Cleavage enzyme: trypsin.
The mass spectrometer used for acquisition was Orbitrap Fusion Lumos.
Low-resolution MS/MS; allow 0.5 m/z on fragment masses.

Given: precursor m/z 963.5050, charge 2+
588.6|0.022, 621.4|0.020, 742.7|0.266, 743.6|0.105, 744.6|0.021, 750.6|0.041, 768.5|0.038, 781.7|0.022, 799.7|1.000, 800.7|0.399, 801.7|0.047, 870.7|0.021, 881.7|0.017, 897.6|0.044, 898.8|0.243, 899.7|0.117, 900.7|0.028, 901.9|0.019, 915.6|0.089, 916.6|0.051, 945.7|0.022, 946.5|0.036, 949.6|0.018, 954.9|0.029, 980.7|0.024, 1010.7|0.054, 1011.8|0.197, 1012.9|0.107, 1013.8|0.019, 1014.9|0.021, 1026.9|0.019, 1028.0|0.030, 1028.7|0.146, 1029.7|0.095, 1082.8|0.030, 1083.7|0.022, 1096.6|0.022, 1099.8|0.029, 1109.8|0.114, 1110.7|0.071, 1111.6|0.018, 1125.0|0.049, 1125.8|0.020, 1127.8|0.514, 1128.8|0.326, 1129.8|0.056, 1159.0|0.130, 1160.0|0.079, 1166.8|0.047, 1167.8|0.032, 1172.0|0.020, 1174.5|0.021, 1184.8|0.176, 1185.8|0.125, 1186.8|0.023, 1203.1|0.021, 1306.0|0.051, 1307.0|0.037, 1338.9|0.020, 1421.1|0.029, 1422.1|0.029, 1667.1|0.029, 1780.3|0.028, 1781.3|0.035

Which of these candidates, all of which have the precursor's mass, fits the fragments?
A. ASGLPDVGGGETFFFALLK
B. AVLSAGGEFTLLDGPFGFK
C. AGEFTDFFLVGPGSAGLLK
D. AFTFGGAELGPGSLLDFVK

The answer is C. Counting the matched b and y ions gives 4 for A, 4 for B, 17 for C and 4 for D.

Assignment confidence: almost certain, 99%
Peak identities:
y(9)	799.7
b(10)	1127.8
y(9) isotope	800.7
b(10) isotope	1128.8
y(8)	742.7
y(10)	898.8
y(11)	1011.8
b(11)	1184.8
b(9)	1028.7
y(12)	1159.0
b(11) isotope	1185.8
b(10)-H2O	1109.8
y(11) isotope	1012.9
y(8) isotope	743.6
b(9) isotope	1029.7
b(8)	915.6
y(12) isotope	1160.0
b(9)-H2O	1010.7
y(13)	1306.0
b(8) isotope	916.6
b(11)-H2O	1166.8
b(8)-H2O	897.6
b(7)-H2O	750.6
b(7)	768.5
y(13) isotope	1307.0
b(11)-H2O isotope	1167.8
a(10)	1099.8
precursor-H2O++	954.9
y(14) isotope	1422.1
b(17)	1667.1
y(14)	1421.1
y(9)-H2O	781.7
y(6)	588.6
b(6)	621.4
b(13)	1338.9